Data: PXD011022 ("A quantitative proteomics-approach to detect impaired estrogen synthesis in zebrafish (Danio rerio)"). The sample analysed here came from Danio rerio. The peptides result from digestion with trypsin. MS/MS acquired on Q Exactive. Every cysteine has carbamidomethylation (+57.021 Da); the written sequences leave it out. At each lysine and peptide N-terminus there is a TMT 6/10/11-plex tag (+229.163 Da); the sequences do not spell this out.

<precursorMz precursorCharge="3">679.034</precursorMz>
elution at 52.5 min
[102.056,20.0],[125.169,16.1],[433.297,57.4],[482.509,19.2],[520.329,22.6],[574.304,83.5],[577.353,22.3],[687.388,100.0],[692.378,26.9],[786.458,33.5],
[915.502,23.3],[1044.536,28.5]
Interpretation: GSAELVEEVSLDGSGK
Estimated confidence: 99%
Could also be: nothing close
PTMs: only the fixed ones
Monoisotopic mass: 2034.0887 Da
Protein: T-complex protein 1 subunit delta (cct4, Q6PH46)
Location: 351-366
Observed mass: 2034.080 Da
Termini: one end was not made by the enzyme
Order not shown by the fragments: G1-E4, V9-L11, G15-K16
Identified fragments:
[102.056,20.0] <imm. E>,[125.169,16.1] <?>,[433.297,57.4] <y2>,[482.509,19.2] <?>,[520.329,22.6] <y3>,[574.304,83.5] <b4>,[577.353,22.3] <y4>,[687.388,100.0] <b5>,[692.378,26.9] <y5>,[786.458,33.5] <b6>,
[915.502,23.3] <b7>,[1044.536,28.5] <b8>